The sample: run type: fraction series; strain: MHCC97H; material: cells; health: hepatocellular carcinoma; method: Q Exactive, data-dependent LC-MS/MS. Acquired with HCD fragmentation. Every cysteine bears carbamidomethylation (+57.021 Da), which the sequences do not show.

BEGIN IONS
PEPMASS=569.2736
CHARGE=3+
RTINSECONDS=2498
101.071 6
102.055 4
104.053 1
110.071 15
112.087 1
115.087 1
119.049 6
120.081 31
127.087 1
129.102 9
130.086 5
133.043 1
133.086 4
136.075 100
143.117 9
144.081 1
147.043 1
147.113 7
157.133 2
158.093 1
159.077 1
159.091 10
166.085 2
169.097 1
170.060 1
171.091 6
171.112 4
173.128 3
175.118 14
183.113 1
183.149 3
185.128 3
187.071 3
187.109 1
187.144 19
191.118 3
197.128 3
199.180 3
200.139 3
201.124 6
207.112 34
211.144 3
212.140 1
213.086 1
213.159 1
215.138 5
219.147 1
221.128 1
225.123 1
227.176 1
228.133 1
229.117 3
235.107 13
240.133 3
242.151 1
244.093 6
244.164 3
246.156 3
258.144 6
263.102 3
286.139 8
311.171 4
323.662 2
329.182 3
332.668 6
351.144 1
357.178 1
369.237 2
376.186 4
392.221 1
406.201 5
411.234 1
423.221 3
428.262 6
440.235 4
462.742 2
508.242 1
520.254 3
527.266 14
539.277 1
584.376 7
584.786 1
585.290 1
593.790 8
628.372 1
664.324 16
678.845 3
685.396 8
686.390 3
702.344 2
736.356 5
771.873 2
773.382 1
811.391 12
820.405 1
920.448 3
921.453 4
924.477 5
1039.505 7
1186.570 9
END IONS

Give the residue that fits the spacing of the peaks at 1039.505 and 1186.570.
A gap of 147.065 fits phenylalanine (F), residue mass 147.068.

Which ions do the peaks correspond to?
y1 175.12
y2 246.16
y4 440.24
y5 527.27
y6 664.32
y6²⁺ 332.67
y7 811.39
y7²⁺ 406.20
y8 924.48
y8²⁺ 462.74
y9 1039.51
y9²⁺ 520.25
y10 1186.57
y10²⁺ 593.79
y12²⁺ 678.85
y13²⁺ 736.36
y14²⁺ 771.87
b2 235.11
y1-NH3 158.09
y6-H2O²⁺ 323.66
y10-H2O²⁺ 584.79
a2 207.11
internal-GI-CO 143.12
internal-AD-CO 159.08
internal-GI 171.11
internal-AD 187.07
internal-DL-CO 201.12
internal-DL 229.12
internal-ADG 244.09
internal-FD 263.10
internal-DGI 286.14
internal-ADGI 357.18
internal-IFD 376.19
H immonium 110.07
R-NH3 immonium 112.09
F immonium 120.08
Y immonium 136.08
y10-H2O²⁺ isotope 585.29

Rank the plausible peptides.
YADGIFDLFHSGHAR (99%)

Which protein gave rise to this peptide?
Choline-phosphate cytidylyltransferase A (PCYT1A, P49585), residues 80 to 94 (shared; other genes: 1).

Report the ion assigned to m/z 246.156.
m/z 246.156 is identified as y2, representing the last 2 residues (AR), charge 1+.

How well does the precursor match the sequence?
The m/z should be 569.2742 in theory, so the error is -1.1 ppm.

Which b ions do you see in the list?
b2.